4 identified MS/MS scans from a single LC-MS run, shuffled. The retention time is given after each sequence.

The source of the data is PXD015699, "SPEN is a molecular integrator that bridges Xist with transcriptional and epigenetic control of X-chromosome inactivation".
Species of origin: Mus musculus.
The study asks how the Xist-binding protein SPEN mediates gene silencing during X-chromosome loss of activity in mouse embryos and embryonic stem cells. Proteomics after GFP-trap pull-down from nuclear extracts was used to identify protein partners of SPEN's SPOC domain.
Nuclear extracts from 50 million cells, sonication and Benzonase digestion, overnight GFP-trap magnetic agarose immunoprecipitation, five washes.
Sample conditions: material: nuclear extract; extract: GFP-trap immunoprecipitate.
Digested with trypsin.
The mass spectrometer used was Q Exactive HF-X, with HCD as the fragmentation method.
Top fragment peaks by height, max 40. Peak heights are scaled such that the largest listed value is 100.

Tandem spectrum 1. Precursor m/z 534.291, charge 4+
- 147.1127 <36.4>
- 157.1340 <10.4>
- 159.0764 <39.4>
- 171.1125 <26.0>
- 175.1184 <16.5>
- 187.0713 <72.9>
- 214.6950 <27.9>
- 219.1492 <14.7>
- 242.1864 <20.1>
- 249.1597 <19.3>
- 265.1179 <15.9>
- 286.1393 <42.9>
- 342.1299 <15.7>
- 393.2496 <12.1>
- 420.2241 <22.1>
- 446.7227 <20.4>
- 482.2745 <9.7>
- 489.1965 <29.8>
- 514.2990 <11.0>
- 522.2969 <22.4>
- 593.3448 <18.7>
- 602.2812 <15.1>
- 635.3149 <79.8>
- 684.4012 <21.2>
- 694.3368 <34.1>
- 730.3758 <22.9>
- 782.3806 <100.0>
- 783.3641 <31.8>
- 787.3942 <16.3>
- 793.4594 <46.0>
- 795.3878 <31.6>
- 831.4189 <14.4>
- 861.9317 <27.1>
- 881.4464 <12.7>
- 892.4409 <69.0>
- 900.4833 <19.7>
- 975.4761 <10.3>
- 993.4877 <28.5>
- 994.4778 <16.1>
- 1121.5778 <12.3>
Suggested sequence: LGLKPDEFIKTPTGDEFVK
How sure: high
Labelled peaks: 147.1127 (y1) | 393.2496 (y3) | 522.2969 (y4) | 694.3368 (y6) | 795.3878 (y7) | 892.4409 (y8) | 446.7227 (y8^2) | 993.4877 (y9) | 1121.5778 (y10) | 861.9317 (y15^2) | 171.1125 (b2) | 900.4833 (b8) | 975.4761 (y9-18) | 342.1299 (int. PDE) | 489.1965 (int. PDEF) | 602.2812 (int. PDEFI) | 730.3758 (int. PDEFIK)
RT (min): 62.5

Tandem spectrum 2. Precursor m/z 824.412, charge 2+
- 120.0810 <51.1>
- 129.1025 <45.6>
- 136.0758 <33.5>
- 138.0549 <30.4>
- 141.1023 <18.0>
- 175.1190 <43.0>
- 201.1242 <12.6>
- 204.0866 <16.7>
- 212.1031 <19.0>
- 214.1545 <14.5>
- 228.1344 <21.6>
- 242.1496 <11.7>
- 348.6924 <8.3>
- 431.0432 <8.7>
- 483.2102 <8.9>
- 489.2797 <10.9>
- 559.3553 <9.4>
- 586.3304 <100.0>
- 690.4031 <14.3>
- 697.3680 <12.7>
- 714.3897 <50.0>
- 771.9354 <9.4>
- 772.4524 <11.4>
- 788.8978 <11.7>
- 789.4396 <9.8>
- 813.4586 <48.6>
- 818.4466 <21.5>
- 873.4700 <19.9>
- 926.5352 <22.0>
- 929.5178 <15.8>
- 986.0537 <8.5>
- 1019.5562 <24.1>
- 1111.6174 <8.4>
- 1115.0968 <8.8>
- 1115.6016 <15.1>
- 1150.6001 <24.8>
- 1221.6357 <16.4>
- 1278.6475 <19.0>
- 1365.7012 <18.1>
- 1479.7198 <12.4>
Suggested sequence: APNSGAMETVMGLITR
How sure: high
Labelled peaks: 175.1190 (y1) | 559.3553 (y5) | 690.4031 (y6) | 1019.5562 (y9) | 1150.6001 (y10) | 1221.6357 (y11) | 1278.6475 (y12) | 1365.7012 (y13) | 1479.7198 (y14) | 788.8978 (y15^2) | 772.4524 (y7-17) | 141.1023 (a2)
RT (min): 80.8

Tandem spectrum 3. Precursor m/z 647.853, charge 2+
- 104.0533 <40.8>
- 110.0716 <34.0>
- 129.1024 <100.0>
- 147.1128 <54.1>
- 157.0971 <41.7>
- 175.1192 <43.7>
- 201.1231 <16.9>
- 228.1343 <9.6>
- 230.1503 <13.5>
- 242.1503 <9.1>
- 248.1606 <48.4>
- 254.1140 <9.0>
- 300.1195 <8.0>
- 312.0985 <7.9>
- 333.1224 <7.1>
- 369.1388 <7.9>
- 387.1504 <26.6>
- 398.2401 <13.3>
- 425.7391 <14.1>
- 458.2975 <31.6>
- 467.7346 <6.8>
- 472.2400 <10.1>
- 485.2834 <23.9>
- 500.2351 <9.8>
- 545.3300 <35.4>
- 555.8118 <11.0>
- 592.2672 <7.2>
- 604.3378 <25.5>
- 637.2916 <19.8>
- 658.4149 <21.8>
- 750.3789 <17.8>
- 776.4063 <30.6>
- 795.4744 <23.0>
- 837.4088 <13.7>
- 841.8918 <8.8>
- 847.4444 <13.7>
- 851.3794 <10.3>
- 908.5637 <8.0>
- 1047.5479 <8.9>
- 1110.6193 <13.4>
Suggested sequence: SPSDLHISPLTK
How sure: high
Labelled peaks: 147.1128 (y1) | 248.1606 (y2) | 458.2975 (y4) | 545.3300 (y5) | 658.4149 (y6) | 795.4744 (y7) | 398.2401 (y7^2) | 908.5637 (y8) | 1110.6193 (y10) | 555.8118 (y10^2) | 604.3378 (y11^2) | 387.1504 (b4) | 500.2351 (b5) | 637.2916 (b6) | 750.3789 (b7) | 837.4088 (b8) | 467.7346 (b9^2) | 1047.5479 (b10) | 129.1024 (y1-18) | 230.1503 (y2-18) | 254.1140 (b3-18) | 369.1388 (b4-18) | 157.0971 (a2) | 472.2400 (a5) | 201.1231 (int. IS) | 300.1195 (int. PSD) | 110.0716 (imm(H))
RT (min): 42.0

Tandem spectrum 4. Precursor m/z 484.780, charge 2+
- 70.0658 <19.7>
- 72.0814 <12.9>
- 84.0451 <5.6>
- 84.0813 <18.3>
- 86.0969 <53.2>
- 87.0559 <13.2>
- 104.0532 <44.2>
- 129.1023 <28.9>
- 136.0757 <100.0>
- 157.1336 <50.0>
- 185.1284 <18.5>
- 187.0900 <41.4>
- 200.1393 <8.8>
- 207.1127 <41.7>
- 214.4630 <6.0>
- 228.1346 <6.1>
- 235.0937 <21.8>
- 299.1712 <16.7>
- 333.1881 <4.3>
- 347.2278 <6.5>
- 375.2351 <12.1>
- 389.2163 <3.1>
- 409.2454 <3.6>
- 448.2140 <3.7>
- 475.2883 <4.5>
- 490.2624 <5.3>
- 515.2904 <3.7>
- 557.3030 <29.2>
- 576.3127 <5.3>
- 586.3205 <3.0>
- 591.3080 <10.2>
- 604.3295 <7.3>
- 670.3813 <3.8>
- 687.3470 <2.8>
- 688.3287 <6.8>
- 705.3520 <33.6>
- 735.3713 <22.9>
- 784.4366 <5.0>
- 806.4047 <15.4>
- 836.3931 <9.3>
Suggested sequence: ALNLPANQK
How sure: high
Labelled peaks: 389.2163 (y3) | 557.3030 (y5) | 670.3813 (y6) | 784.4366 (y7) | 185.1284 (b2) | 299.1712 (b3) | 129.1023 (y1-18) | 157.1336 (a2) | 70.0658 (imm(P)) | 84.0451 (imm(Q-17)) | 84.0813 (imm(K-17)) | 86.0969 (imm(L/I)) | 87.0559 (imm(N))
Looks chimeric with: MMNTDLSR [z=2] - 375.2351 (y3) | 490.2624 (y4) | 591.3080 (y5) | 705.3520 (y6) | 836.3931 (y7)
RT (min): 30.8